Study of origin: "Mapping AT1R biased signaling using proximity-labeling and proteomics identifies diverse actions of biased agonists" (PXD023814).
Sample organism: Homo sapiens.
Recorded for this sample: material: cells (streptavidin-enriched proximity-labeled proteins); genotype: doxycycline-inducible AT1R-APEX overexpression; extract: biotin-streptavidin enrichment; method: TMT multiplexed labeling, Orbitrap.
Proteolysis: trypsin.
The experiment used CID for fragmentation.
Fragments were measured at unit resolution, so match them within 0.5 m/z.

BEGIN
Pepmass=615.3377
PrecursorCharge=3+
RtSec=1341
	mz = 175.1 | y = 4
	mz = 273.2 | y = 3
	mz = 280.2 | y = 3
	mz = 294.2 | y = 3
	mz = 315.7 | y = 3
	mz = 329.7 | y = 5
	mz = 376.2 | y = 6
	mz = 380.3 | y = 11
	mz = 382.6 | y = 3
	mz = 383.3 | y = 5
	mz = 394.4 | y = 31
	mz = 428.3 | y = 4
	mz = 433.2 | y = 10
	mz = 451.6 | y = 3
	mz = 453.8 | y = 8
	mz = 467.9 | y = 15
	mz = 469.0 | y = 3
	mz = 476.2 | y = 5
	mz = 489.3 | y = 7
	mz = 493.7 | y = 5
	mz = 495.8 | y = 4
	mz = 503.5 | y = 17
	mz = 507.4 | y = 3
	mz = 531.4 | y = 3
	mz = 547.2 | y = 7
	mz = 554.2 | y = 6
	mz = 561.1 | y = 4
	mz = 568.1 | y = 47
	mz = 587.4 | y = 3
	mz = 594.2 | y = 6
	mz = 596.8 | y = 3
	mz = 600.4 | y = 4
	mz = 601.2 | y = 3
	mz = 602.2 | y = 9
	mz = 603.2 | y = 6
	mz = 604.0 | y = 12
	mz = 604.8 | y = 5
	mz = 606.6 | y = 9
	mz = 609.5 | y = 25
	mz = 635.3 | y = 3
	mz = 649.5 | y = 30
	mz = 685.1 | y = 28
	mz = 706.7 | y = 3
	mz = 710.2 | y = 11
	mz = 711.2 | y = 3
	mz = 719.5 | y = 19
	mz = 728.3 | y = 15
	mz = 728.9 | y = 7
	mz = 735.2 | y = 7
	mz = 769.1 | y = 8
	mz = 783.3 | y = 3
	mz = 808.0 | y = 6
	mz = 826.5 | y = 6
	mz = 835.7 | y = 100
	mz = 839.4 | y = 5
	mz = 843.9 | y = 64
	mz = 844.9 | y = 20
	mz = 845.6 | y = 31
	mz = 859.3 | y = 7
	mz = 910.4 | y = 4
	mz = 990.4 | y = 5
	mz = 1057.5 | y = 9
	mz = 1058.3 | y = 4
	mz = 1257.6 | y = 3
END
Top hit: [TMT6plex]-K[TMT6plex]AEFAEYASVDR
Reliability: 99%
Formula: C77[13C]8H132N18[15N]2O25
Precursor error: +1.7 ppm
Explained intensity: 57%
Protein match: Phosphoprotein associated with glycosphingolipid-enriched microdomains 1 (PAG1, Q9NWQ8)
Protein positions: 221-232
Taxon: Homo sapiens
Neutral mass: 1842.991 Da
Peak annotations: 175.1 y1, 273.2 y2-NH3, 294.2 b1++, 329.7 b2++, 394.4 b3++, 467.9 b4++, 476.2 y4, 503.5 b5++, 547.2 y5, 568.1 b6++, 587.4 b1, 609.5 parent-H2O+++, 649.5 b7++, 685.1 b8++, 710.2 y6, 711.2 y6 13C, 719.5 b9-H2O++, 728.3 b9++, 769.1 b10-H2O++, 835.7 b11++, 839.4 y7, 910.4 y8, 1057.5 y9, 1058.3 y9 13C, 1257.6 y11